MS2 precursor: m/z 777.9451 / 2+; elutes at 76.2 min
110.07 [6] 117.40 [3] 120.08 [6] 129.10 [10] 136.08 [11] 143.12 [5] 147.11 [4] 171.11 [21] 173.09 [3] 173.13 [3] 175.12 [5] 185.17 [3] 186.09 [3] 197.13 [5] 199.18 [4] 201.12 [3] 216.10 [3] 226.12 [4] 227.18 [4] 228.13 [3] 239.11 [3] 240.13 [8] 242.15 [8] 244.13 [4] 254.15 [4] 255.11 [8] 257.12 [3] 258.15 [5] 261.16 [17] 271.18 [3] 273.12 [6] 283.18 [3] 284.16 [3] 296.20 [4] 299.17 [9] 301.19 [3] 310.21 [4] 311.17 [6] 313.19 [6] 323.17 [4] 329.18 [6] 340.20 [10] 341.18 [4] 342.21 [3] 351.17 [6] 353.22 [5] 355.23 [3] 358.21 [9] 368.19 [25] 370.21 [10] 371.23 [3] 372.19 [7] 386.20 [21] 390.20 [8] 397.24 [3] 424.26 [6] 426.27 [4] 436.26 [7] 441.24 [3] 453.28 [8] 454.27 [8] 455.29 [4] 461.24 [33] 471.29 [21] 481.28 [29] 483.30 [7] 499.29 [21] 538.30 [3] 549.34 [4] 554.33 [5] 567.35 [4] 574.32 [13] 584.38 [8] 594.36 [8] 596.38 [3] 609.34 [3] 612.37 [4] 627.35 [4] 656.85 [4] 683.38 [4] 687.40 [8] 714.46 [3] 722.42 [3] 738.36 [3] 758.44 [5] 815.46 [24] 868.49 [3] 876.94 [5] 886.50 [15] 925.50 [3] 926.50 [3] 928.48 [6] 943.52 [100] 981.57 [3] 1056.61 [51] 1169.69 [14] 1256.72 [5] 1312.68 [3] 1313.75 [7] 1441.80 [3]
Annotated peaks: 147.11 y1 +K, 261.16 y2 +N, 390.20 y3 +E, 461.24 y4 +A, 574.32 y5 +I, 687.40 y6 +L, 758.44 y7 +A, 815.46 y8 +G, 886.50 y9 +A, 943.52 y10 +G, 1056.61 y11 +I, 1169.69 y12 +L, 1256.72 y13 +S, 1313.75 y14 +G, 1441.80 y16 +GA, 171.11 b2 +IG, 242.15 b3 +A, 299.17 b4 +G, 386.20 b5 +S, 499.29 b6 +L, 612.37 b7 +I, 868.49 b11, 981.57 b12 +L, 129.10 y1-H2O, 244.13 y2-NH3, 372.19 y3-H2O, 925.50 y10-H2O, 926.50 y10-NH3, 368.19 b5-H2O, 481.28 b6-H2O, 594.36 b7-H2O, 722.42 b9-H2O, 143.12 a2, 271.18 a4, 358.21 a5, 471.29 a6, 584.38 a7, 173.13 internal-SL-CO, 186.09 internal-GAG, 199.18 internal-LI-CO, 201.12 internal-SL, 216.10 internal-AGS, 227.18 internal-LI, 240.13 internal-GSL-H2O, 257.12 internal-GAGA, 258.15 internal-GSL, 273.12 internal-GAGS, 313.19 internal-AGAL, 329.18 internal-AGSL, 355.23 internal-LIGA, 371.23 internal-GSLI
Top candidate: IGAGSLIGAGALIAENK (confidence 99%)
Formula: C68H119N19O22; Monoisotopic mass: 1553.8777 Da; Precursor mass error: -1.3 ppm; Bond coverage: 16 of 16; Protein match: Transferase hexapeptide protein (Pden_3937, A1B909)

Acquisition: Organism: Paracoccus denitrificans SD1. The sample: material: cells. Enzyme used for proteolysis: trypsin. The fragmentation method was HCD, and the measurements were made on Orbitrap Exploris 480.